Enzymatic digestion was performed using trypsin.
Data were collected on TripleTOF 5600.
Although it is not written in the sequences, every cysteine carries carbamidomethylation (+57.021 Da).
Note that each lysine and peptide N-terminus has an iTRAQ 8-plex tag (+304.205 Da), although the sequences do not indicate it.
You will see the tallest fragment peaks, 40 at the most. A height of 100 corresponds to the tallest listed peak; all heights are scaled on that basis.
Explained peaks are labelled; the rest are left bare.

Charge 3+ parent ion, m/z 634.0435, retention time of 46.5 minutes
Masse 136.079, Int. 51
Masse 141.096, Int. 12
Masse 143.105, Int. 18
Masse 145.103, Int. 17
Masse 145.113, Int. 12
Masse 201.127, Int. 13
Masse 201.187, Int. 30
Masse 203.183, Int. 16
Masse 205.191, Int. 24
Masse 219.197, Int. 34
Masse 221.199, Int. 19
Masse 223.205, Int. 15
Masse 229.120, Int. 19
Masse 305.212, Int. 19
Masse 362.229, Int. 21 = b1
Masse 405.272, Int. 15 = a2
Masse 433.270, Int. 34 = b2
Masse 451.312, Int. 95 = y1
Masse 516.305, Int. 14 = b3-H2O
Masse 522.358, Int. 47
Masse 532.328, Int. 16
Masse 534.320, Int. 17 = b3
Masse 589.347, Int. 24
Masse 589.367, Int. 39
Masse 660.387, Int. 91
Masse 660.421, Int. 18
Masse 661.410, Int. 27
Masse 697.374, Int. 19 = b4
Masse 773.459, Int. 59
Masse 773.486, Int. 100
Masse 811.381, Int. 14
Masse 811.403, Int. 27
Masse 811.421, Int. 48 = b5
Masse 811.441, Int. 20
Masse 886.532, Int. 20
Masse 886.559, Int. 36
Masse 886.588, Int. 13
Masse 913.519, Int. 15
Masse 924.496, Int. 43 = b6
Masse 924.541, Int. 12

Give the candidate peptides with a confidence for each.
GATYNIIVEALK
Match probability: 98%

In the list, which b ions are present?
b1, b2, b3, b4, b5 and b6.

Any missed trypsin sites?
No missed cleavages.